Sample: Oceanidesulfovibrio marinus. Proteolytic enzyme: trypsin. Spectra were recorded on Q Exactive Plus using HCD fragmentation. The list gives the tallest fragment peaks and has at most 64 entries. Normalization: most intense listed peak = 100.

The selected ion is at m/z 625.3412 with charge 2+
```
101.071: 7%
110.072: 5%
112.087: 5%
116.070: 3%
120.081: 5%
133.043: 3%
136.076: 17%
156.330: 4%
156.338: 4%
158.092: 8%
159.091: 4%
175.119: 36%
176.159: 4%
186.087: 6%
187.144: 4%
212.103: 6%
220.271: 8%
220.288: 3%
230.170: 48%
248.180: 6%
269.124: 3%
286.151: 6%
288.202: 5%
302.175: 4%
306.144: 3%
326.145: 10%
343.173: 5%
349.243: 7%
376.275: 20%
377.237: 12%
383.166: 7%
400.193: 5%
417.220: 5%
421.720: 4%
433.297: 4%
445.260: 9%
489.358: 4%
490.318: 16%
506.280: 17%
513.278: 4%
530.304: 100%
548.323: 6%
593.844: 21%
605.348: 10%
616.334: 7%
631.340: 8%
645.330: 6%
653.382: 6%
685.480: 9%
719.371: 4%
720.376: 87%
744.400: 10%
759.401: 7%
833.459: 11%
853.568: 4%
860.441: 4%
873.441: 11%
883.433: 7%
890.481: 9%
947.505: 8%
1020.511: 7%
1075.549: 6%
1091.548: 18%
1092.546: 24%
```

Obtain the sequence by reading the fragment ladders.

The precursor appears at m/z 625.3412 with charge 2+; its neutral mass is 1248.668 Da.

y ions, from the C-terminus, starting at water plus a proton (19.018):
y1 175.119: +156.101 = R
y? 417.220: +242.101 = a gap consistent with N + Q
y? 530.304: +113.084 = L/I
y? 645.330: +115.026 = D
y? 744.400: +99.070 = V
y? 873.441: +129.041 = E
Delta mass, final y ion to intact peptide (MH+): 376.23 = F with the terminal +229.16

The b ions, taken from the N-terminus, build up from a proton (1.007):
b1 377.237: +376.230 = F with the terminal +229.16
b2 506.280: +129.043 = E
b3 605.348: +99.068 = V
b4 720.376: +115.028 = D
b5 833.459: +113.083 = L/I
b6 890.481: +57.022 = G
b7 947.505: +57.024 = G
The whole peptide (MH+ - H2O) lies 284.16 above the last b ion, matching a gap consistent with Q + R

The complement of y 175.119 lies 128.06 from b 947.505: Q

The peptide comes out as (+229.16)-FEVDLGGQR, calculated mass 1248.667 Da. The ladders do not distinguish L from I.

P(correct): 0.99
Fragment matches: 101.071: imm. Q; 112.087: imm. R-17; 120.081: imm. F; 158.092: y1-17; 175.119: y1; 186.087: GQ internal; 230.170: tag ion; 286.151: y2-17; 343.173: y3-17; 349.243: a1; 377.237: b1; 400.193: y4-17; 417.220: y4; 506.280: b2; 513.278: y5-17; 530.304: y5; 605.348: b3; 616.334: precursor-18^2; 645.330: y6; 720.376: b4; 744.400: y7; 833.459: b5; 873.441: y8; 890.481: b6; 947.505: b7